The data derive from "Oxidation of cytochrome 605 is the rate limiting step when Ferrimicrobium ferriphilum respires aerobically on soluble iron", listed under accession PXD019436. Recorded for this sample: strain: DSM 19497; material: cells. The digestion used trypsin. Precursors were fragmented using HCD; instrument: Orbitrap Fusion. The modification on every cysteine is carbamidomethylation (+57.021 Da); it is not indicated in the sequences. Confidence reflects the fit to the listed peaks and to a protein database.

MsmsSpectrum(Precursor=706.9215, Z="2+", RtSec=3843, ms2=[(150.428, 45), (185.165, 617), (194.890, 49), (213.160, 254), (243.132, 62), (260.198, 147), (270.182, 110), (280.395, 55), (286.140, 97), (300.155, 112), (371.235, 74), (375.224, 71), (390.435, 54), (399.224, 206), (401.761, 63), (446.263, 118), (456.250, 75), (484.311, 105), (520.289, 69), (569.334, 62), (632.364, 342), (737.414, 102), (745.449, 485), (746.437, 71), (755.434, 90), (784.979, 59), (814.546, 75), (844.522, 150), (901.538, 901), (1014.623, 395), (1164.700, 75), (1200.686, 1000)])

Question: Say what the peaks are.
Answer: 260.198 -> y2, 375.224 -> y3, 446.263 -> y4, 632.364 -> y6, 745.449 -> y7, 844.522 -> y8, 901.538 -> y9, 1014.623 -> y10, 1200.686 -> y12, 213.160 -> b2, 270.182 -> b3, 399.224 -> b4, 569.334 -> b6, 185.165 -> a2, 286.140 -> int(VGE), 300.155 -> int(GEL)

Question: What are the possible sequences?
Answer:
- LVGELGVLSVADIK - 99%